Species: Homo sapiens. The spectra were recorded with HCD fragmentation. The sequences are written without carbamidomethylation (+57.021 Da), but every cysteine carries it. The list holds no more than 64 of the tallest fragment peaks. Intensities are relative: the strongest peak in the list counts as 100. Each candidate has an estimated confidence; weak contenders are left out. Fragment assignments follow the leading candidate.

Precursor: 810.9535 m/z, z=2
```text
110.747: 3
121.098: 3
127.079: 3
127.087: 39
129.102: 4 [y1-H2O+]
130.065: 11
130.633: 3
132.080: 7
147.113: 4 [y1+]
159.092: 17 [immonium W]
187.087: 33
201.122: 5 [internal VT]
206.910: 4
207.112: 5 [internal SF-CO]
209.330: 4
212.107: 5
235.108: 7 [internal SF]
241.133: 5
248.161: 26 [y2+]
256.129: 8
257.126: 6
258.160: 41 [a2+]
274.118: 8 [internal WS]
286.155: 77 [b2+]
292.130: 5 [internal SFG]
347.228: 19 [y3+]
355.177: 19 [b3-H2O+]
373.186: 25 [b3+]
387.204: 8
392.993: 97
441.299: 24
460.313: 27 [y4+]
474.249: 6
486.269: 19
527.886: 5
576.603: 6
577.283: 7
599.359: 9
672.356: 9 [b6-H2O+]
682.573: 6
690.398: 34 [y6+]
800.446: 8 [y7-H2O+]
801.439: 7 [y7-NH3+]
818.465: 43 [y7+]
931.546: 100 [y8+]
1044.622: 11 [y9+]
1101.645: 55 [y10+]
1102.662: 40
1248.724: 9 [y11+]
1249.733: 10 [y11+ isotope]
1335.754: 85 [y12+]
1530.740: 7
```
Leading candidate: VWSFGILQTELVTK [almost certain]
Molecular formula: C77H121N17O21; Calculated monoisotopic mass: 1619.8923 Da; Share of listed intensity explained: 64%; Taxon: Homo sapiens; Order taken from the database: V1-W2, T9-E10